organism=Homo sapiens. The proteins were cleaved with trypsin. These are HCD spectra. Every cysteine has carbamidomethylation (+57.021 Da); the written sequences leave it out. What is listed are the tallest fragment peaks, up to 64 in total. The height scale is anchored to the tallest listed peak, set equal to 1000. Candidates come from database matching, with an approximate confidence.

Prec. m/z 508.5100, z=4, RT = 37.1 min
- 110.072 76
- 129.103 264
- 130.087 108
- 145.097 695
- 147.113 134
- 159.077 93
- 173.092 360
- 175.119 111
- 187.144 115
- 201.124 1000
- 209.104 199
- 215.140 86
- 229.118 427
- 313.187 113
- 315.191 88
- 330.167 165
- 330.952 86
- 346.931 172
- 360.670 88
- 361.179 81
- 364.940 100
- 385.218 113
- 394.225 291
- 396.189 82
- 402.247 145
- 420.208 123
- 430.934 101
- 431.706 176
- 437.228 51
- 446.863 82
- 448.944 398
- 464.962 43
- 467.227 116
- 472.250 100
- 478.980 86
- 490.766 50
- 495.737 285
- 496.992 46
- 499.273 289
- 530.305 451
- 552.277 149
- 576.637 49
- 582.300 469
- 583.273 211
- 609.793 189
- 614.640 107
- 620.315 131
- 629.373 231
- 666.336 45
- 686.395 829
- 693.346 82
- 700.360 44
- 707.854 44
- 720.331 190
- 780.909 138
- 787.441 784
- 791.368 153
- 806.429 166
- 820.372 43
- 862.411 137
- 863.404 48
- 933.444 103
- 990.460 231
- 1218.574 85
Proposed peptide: TANPSKTIDLGAAAHYTGDK
Certainty: confident
Not ruled out: none
Mods: none; Elemental formula: C87H139N25O31; Matched intensity: 42%; From protein: Clathrin interactor 1 (CLINT1, Q14677); Organism: Homo sapiens
Identified fragments:
145.097 → a2
582.300 → y17+++
173.092 → b2
495.737 → y10++
129.103 → y1-H2O
990.460 → y10
583.273 → y5
720.331 → y6
609.793 → y12++
431.706 → y8++
330.167 → int TID
791.368 → y7
552.277 → y11++
780.909 → y15++
862.411 → y8
147.113 → y1
620.315 → y18+++
420.208 → y4
467.227 → y9++
313.187 → int PSK
130.087 → y1-NH3
933.444 → y9
360.670 → y6++
1218.574 → y12
396.189 → y7++
110.072 → imm. H
666.336 → y13++
700.360 → b7
707.854 → y14-H2O++